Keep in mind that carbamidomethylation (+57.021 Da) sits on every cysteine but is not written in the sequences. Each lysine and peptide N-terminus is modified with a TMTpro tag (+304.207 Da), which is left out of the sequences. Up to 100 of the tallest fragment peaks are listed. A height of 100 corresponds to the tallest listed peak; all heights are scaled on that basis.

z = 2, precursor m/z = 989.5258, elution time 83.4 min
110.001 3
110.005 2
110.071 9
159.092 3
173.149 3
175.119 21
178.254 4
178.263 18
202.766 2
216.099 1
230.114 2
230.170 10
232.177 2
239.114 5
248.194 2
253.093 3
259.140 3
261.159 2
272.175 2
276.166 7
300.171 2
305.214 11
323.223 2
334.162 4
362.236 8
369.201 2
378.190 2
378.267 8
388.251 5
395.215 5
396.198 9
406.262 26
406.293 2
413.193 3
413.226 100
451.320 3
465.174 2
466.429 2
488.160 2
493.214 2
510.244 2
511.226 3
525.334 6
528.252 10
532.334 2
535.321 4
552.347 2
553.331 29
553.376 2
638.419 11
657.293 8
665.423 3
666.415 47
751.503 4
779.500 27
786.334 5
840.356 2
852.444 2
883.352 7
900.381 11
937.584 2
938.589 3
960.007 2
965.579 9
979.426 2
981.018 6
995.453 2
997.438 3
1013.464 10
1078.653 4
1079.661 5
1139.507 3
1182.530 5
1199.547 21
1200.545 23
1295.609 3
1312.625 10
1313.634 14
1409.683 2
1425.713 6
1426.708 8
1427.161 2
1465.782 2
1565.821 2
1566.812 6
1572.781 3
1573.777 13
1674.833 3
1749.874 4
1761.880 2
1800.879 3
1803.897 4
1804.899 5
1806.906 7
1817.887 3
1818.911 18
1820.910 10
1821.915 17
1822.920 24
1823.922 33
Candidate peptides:
1. TFLIWINEEDHTR 99%
Mods: only the fixed ones; Chemical formula: C84[13C]7H137N21[15N]2O26; Calculated mass: 1977.0281 Da; Precursor error: +4.5 ppm; Explained intensity: 64%; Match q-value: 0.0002; Protein: Creatine kinase S-type, mitochondrial (Ckmt2, Q6P8J7); Position in protein: 258-270; Measured neutral mass: 1977.037 Da; Residues whose order the peaks leave open: none
Annotated peaks: y1 175.119, y2 276.166, y3 413.226, y4 528.252, y5 657.293, y6 786.334, y7 900.381, y8 1013.464, y9 1199.547, y10 1312.625, y11 1425.713, y12 1572.781, b1 406.262, b2 553.331, b3 666.415, b4 779.500, b5 965.579, b6 1078.653, b10 1565.821, y2-NH3 259.140, y3-H2O 395.215, y3-NH3 396.198, y4-H2O 510.244, y4-NH3 511.226, y7-NH3 883.352, y8-H2O 995.453, y10-NH3 1295.609, b2-H2O 535.321, a1 378.267, a2 525.334, a3 638.419, a4 751.503, a5 937.584, internal HT 239.114, internal DH 253.093, internal FL 261.159, internal IW-CO 272.175, internal IW 300.171, internal NEED 488.160, immonium H 110.071, immonium W 159.092, tag ion 305.214, y9 iso1 1200.545, y10 iso1 1313.634, y11 iso1 1426.708

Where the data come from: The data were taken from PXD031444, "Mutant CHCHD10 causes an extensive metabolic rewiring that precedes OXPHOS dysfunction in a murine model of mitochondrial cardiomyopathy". The sample derives from Mus musculus. Experimental condition: material: heart. Cleavage enzyme: trypsin. Tandem mass spectra were obtained on Orbitrap Fusion Lumos by means of HCD fragmentation.